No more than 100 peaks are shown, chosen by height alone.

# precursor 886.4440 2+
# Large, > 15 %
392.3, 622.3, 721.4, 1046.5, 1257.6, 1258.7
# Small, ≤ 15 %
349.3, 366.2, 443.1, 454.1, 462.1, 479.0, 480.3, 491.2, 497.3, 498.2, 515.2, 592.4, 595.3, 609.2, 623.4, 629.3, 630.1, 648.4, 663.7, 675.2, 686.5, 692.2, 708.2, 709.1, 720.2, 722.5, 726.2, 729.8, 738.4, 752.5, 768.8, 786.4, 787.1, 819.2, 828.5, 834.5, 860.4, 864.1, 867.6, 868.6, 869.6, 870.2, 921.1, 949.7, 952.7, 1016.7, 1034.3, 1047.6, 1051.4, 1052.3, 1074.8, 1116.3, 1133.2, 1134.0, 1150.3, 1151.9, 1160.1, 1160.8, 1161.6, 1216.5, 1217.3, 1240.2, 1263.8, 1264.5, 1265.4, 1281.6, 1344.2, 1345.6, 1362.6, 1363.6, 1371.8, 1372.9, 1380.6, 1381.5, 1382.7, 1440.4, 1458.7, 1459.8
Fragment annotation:
- 392.3: y3 +GC(+57.02)R
- 491.2: y4 +V
- 622.3: y5 +M
- 721.4: y6 +V
- 834.5: y7 +I
- 1046.5: y9 +PD
- 1257.6: y11 +PN
- 629.3: y11++
- 1371.8: y12 +N
- 686.5: y12++
- 1458.7: y13 +S
- 786.4: y14++ +I
- 1051.4: b10
- 1281.6: b12 +VM
- 1380.6: b13 +V
- 497.3: b5-H2O
- 595.3: b6-NH3
- 1263.8: b12-H2O
- 1362.6: b13-H2O
- 623.4: y5 M+1
- 722.5: y6 M+1
- 1047.6: y9 M+1
- 1052.3: b10 M+1
- 1258.7: y11 M+1
- 1363.6: b13-H2O M+1
- 1372.9: y12 M+1
- 1381.5: b13 M+1
- 1459.8: y13 M+1
Sequence: VTISNPNPDIVMVGC(+57.02)R
Probability: 99%
Modified residues: carbamidomethylation on C15
Molecular formula: C74H126N22O24S2
Calculated mass: 1770.8757 Da
Matched intensity: 67%
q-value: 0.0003
Neutral mass: 1770.873 Da

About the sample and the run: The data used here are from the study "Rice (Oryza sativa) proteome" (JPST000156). Origin (species): Oryza sativa. Peptides were generated by digestion with trypsin. Spectra from LTQ Orbitrap. Fragment tolerance: 0.5 m/z.